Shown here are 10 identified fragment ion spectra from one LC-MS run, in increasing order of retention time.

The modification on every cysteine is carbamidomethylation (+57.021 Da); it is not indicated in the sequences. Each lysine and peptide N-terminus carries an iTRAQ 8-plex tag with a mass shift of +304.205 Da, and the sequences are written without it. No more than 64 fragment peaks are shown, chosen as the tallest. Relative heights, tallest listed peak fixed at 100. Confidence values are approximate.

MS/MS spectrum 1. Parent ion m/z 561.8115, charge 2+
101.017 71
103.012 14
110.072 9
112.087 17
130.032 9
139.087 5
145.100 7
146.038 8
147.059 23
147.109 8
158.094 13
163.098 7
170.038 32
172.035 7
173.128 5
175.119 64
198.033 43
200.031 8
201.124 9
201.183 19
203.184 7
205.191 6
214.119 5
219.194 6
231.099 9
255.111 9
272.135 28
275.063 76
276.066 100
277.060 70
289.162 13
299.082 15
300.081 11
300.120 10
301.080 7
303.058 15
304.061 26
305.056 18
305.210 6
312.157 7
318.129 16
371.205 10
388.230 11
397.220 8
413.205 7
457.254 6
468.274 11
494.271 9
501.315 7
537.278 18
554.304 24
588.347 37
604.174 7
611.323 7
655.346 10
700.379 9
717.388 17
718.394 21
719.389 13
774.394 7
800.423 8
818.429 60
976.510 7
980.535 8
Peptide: YTPPGAGR (0.85)
Elemental formula: C43[13C]7H79N14[15N]O14
Observed mass: 1121.608 Da
Order not fixed by the main ion series: P4-G7
Peak assignments: 175.119 (y1) | 457.254 (y5) | 554.304 (y6) | 655.346 (y7) | 468.274 (b1) | 158.094 (y1-NH3) | 537.278 (y6-NH3) | 112.087 (R-NH3 immonium) | 305.210 (whole tag)

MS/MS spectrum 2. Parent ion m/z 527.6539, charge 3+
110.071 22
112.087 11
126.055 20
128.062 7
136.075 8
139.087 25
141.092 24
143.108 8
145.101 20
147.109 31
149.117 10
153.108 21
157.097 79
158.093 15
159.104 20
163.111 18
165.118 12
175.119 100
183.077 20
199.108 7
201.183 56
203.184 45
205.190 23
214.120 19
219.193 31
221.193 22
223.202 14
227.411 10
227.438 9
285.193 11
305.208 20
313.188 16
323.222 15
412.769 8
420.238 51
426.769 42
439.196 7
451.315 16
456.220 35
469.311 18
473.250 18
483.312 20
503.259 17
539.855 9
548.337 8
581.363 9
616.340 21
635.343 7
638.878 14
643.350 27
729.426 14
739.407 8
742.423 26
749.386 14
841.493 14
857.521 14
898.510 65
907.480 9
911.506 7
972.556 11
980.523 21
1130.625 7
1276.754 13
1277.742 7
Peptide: DKIIVNDR (0.95)
Elemental formula: C55[13C]14H121N19[15N]2O20
Species: Capra hircus
Observed mass: 1579.940 Da
Order not fixed by the main ion series: V5-D7
Peak assignments: 175.119 (y1) | 503.259 (y4) | 616.340 (y5) | 729.426 (y6) | 581.363 (y7++) | 420.238 (b1) | 426.769 (b2++) | 483.312 (b3++) | 539.855 (b4++) | 158.093 (y1-NH3) | 112.087 (R-NH3 immonium)

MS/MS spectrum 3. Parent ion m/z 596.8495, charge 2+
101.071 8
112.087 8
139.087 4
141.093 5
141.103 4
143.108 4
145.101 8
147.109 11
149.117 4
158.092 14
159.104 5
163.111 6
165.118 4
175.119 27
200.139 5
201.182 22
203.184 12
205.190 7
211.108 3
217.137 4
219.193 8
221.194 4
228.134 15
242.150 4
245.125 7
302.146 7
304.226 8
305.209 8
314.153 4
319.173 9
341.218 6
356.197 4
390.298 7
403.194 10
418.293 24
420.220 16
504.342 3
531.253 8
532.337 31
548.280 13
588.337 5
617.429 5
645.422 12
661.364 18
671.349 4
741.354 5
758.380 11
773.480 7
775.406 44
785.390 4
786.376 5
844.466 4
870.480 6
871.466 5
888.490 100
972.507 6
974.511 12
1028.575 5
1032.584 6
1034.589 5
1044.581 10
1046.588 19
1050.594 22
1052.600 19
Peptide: LNLQTGSR (0.99)
Elemental formula: C43[13C]7H89N16[15N]O16
Species: Capra hircus
Observed mass: 1191.684 Da
Order not fixed by the main ion series: G6-S7
Peak assignments: 175.119 (y1) | 319.173 (y3) | 420.220 (y4) | 548.280 (y5) | 661.364 (y6) | 775.406 (y7) | 418.293 (b1) | 532.337 (b2) | 645.422 (b3) | 773.480 (b4) | 158.092 (y1-NH3) | 245.125 (y2-NH3) | 302.146 (y3-NH3) | 403.194 (y4-NH3) | 531.253 (y5-NH3) | 758.380 (y7-NH3) | 390.298 (a1) | 504.342 (a2) | 617.429 (a3) | 588.337 (precursor-NH3++) | 101.071 (Q immonium) | 112.087 (R-NH3 immonium)

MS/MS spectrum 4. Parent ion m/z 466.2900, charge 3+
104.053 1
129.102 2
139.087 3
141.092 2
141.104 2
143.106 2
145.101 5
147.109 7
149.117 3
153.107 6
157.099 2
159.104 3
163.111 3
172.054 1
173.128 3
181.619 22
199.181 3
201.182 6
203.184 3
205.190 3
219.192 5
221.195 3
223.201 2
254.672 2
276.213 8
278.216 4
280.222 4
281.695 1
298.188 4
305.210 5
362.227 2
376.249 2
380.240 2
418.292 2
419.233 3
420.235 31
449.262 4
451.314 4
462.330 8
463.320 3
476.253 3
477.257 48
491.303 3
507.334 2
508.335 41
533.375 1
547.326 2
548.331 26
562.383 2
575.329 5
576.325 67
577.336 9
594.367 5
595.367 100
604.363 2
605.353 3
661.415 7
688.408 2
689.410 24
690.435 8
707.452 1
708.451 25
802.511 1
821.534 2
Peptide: AIEALSGK (0.90)
Elemental formula: C48[13C]14H109N15[15N]2O18
Species: Capra hircus
Observed mass: 1395.848 Da
Order not fixed by the main ion series: I2-A4
Peak assignments: 451.314 (y1) | 508.335 (y2) | 254.672 (y2++) | 595.367 (y3) | 298.188 (y3++) | 708.451 (y4) | 376.249 (b1) | 689.410 (b4) | 690.435 (y4-H2O) | 661.415 (a4) | 305.210 (whole tag)

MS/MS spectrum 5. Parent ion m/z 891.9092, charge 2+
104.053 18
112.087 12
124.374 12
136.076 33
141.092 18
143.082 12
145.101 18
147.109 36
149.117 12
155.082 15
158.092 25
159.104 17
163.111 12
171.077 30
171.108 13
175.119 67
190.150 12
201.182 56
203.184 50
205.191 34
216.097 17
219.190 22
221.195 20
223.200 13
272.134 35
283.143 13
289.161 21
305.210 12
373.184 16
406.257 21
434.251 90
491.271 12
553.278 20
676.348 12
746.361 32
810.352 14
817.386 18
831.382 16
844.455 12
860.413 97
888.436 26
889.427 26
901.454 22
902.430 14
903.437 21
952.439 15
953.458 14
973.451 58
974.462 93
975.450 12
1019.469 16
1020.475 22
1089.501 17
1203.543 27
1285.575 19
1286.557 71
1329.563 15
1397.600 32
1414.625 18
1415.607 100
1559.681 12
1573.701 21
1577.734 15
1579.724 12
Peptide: EM[Oxidation]NDAAMFYTNR (0.99)
Elemental formula: C68[13C]7H115N20[15N]O25S2
Observed mass: 1781.804 Da
Order not fixed by the main ion series: M2-D4, M7-F8, Y9-T10
Peak assignments: 175.119 (y1) | 289.161 (y2) | 553.278 (y4) | 831.382 (y6) | 902.430 (y7) | 973.451 (y8) | 434.251 (b1) | 810.352 (b4) | 952.439 (b6) | 158.092 (y1-NH3) | 272.134 (y2-NH3) | 373.184 (y3-NH3) | 746.361 (b4-CH4SO) | 888.436 (b6-CH4SO) | 406.257 (a1) | 104.053 (M immonium) | 112.087 (R-NH3 immonium) | 136.076 (Y immonium)

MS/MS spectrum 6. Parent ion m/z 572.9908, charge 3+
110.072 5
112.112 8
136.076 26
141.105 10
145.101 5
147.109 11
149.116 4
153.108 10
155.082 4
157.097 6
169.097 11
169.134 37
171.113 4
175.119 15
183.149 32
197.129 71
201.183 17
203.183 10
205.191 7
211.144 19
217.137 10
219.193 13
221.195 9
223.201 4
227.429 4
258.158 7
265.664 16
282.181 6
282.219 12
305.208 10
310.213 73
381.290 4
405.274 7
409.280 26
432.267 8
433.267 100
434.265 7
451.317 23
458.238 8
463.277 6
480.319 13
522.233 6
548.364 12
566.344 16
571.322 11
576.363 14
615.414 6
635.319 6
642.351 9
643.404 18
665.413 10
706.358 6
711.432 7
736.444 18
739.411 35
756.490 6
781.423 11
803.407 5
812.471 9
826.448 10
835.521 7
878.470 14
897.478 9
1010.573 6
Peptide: QPLLASPALAEM[Oxidation]R (0.99)
Elemental formula: C68[13C]7H129N20[15N]O22S
Observed mass: 1715.951 Da
Order not fixed by the main ion series: P2-L3, A5-S6, A10-M12
Peak assignments: 175.119 (y1) | 522.233 (y4) | 635.319 (y5) | 706.358 (y6) | 803.407 (y7) | 433.267 (b1) | 643.404 (b3) | 756.490 (b4) | 258.158 (y2-CH4SO) | 458.238 (y4-CH4SO) | 571.322 (y5-CH4SO) | 642.351 (y6-CH4SO) | 739.411 (y7-CH4SO) | 897.478 (y9-CH4SO) | 405.274 (a1) | 615.414 (a3)

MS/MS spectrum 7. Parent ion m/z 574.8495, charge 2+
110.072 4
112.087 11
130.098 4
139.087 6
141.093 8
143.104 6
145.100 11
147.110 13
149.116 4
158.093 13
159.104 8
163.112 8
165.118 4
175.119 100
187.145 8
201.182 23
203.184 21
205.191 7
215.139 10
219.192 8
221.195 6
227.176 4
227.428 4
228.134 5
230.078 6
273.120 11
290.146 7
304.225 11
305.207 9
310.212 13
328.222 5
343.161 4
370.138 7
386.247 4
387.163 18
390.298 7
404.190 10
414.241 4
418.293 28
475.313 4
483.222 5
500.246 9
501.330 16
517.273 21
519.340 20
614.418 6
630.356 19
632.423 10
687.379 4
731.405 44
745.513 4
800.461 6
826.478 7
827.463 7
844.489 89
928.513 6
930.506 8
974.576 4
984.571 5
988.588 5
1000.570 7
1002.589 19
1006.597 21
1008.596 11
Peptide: LTILNDR (0.99)
Elemental formula: C43[13C]7H89N14[15N]O15
Observed mass: 1147.684 Da
Order not fixed by the main ion series: none
Peak assignments: 175.119 (y1) | 290.146 (y2) | 404.190 (y3) | 517.273 (y4) | 630.356 (y5) | 731.405 (y6) | 418.293 (b1) | 519.340 (b2) | 632.423 (b3) | 745.513 (b4) | 974.576 (b6) | 158.093 (y1-NH3) | 273.120 (y2-NH3) | 387.163 (y3-NH3) | 500.246 (y4-NH3) | 501.330 (b2-H2O) | 614.418 (b3-H2O) | 390.298 (a1) | 187.145 (int. TI-CO) | 215.139 (int. TI) | 227.176 (int. IL) | 228.134 (int. LN) | 230.078 (int. ND) | 310.212 (int. TIL-H2O) | 328.222 (int. TIL) | 343.161 (int. LND) | 112.087 (R-NH3 immonium)

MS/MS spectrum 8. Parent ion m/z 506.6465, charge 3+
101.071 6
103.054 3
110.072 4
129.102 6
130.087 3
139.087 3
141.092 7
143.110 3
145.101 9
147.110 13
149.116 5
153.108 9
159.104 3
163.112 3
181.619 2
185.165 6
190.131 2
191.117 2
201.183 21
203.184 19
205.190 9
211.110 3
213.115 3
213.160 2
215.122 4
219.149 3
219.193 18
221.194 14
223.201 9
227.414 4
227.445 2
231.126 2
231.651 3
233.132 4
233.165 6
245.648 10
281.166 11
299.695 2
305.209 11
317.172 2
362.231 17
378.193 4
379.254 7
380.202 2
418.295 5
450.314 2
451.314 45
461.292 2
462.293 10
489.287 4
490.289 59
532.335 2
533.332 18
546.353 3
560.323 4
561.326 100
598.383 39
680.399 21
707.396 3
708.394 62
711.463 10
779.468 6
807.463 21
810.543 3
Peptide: GQAFVIFK (0.99)
Elemental formula: C59[13C]14H116N16[15N]2O16
Observed mass: 1516.918 Da
Order not fixed by the main ion series: none
Peak assignments: 451.314 (y1) | 598.383 (y2) | 299.695 (y2++) | 711.463 (y3) | 362.231 (b1) | 490.289 (b2) | 561.326 (b3) | 708.394 (b4) | 807.463 (b5) | 462.293 (a2) | 533.332 (a3) | 680.399 (a4) | 779.468 (a5) | 185.165 (int. VI-CO) | 213.160 (int. VI) | 101.071 (Q immonium) | 305.209 (whole tag)

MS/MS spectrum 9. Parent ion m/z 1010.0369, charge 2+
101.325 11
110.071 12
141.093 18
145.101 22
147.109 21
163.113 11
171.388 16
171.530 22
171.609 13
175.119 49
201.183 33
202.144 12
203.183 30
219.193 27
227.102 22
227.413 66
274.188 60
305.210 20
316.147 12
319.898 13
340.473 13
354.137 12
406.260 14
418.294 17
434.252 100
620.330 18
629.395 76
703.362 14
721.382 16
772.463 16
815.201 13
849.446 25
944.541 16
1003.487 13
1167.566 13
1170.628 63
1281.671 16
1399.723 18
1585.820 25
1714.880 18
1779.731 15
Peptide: EWTQPESLDLLEVR (0.99)
Elemental formula: C83[13C]7H143N22[15N]O29
Observed mass: 2018.059 Da
Order not fixed by the main ion series: P5-E6, S7-D9, L10-E12
Peak assignments: 175.119 (y1) | 274.188 (y2) | 629.395 (y5) | 944.541 (y8) | 1170.628 (y10) | 1399.723 (y12) | 1585.820 (y13) | 434.252 (b1) | 620.330 (b2) | 721.382 (b3) | 849.446 (b4) | 1281.671 (y11-NH3) | 703.362 (b3-H2O) | 406.260 (a1) | 227.102 (int. PE) | 305.210 (whole tag)

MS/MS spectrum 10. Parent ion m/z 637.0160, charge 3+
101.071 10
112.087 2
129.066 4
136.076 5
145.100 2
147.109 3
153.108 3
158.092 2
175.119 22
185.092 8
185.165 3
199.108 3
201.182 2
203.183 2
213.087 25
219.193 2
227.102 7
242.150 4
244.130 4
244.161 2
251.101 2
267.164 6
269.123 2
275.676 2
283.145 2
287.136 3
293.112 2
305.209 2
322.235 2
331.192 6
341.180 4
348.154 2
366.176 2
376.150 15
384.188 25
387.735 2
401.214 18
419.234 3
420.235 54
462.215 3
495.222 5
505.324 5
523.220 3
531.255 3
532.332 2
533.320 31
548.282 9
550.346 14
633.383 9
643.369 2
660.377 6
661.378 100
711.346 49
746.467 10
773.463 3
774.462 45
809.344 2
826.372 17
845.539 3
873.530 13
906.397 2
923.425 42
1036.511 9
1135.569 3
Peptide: DLQLVLPDYFPER (0.99)
Elemental formula: C82[13C]7H137N20[15N]O25
Observed mass: 1908.026 Da
Order not fixed by the main ion series: P11-E12
Peak assignments: 175.119 (y1) | 401.214 (y3) | 548.282 (y4) | 711.346 (y5) | 826.372 (y6) | 923.425 (y7) | 462.215 (y7++) | 1036.511 (y8) | 1135.569 (y9) | 420.235 (b1) | 533.320 (b2) | 661.378 (b3) | 774.462 (b4) | 873.530 (b5) | 158.092 (y1-NH3) | 287.136 (y2-NH3) | 384.188 (y3-NH3) | 531.255 (y4-NH3) | 809.344 (y6-NH3) | 906.397 (y7-NH3) | 643.369 (b3-H2O) | 505.324 (a2) | 633.383 (a3) | 746.467 (a4) | 845.539 (a5) | 185.092 (int. PD-CO) | 199.108 (int. PE-CO) | 213.087 (int. PD) | 227.102 (int. PE) | 242.150 (int. LQ) | 376.150 (int. PDY) | 523.220 (int. PDYF) | 101.071 (Q immonium) | 112.087 (R-NH3 immonium) | 136.076 (Y immonium)

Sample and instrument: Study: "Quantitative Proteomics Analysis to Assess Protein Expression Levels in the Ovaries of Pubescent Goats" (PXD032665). The specimen is from Capra hircus. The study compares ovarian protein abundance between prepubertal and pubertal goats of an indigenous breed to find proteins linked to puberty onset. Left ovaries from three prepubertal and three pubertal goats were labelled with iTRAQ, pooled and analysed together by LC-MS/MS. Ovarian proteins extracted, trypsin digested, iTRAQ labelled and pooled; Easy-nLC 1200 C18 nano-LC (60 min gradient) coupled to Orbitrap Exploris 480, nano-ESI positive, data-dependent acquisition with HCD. Recorded for this sample: strain: Anhui white goat; material: ovary; itraq mix: prepubertal and pubertal ovaries. The proteins were cleaved with trypsin.